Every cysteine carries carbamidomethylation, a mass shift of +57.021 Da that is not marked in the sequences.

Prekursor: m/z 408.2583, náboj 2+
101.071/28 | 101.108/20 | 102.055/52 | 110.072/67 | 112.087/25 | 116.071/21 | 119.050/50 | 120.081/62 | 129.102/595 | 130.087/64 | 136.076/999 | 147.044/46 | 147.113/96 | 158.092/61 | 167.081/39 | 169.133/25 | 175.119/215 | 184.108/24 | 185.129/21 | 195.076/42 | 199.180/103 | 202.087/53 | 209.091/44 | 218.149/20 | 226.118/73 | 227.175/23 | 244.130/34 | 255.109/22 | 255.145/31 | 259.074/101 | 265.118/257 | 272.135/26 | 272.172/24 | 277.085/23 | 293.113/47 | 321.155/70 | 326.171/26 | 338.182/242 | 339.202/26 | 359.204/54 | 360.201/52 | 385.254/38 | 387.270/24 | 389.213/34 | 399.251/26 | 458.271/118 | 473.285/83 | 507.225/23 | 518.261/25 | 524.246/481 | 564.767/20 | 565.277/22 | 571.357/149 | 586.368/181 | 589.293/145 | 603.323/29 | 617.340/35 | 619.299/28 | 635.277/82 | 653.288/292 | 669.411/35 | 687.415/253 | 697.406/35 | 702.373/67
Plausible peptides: {"KTLLANR": "98%"}
Modifications: none
Precursor mass error: -0.5 ppm
Intensity explained: 16%
From protein: Magnesium transporter MRS2 homolog, mitochondrial (Mrs2, Q5NCE8)
Location: 405-411
Species: Mus musculus
Precursor neutral mass: 814.502 Da
Stretches of unproven order: A5-N6
Peak annotations:
y1	175.119
y3	360.201
y4	473.285
y5	586.368
y6	687.415
y1-NH3	158.092
y2-NH3	272.135
y6-H2O	669.411
a1	101.108
precursor-H2O 2+	399.251
immonium R-NH3	112.087

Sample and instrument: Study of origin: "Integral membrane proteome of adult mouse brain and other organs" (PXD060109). Sample origin: Mus musculus. Recorded for this sample: genotype: wild type; material: kidney; extract: integral membrane fraction (carbonate-extracted); time: adult. The sample was digested using trypsin.